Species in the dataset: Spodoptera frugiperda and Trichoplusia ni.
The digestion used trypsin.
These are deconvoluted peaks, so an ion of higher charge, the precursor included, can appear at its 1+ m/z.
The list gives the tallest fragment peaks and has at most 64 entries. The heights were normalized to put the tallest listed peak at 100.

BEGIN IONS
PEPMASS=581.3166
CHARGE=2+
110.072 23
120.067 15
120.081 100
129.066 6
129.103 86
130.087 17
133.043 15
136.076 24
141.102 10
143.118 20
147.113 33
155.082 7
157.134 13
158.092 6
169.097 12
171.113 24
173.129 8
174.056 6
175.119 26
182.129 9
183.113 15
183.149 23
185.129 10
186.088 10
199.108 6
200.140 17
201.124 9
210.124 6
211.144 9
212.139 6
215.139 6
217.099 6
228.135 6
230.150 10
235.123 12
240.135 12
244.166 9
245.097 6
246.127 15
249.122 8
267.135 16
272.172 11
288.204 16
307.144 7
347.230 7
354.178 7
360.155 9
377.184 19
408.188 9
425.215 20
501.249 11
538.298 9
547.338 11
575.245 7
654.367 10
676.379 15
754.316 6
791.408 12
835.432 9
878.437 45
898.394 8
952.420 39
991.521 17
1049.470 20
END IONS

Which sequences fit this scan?
VALSDEFKPR [0.99]

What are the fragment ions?
120.081 [imm. F]; 143.118 [a_2]; 158.092 [y_1-NH3]; 171.113 [b_2]; 175.119 [y_1]; 272.172 [y_2]; 547.338 [y_4]; 676.379 [y_5]; 791.408 [y_6]; 878.437 [y_7]; 991.521 [y_8]

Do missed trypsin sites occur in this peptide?
No site was missed.

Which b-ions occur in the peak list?
b2.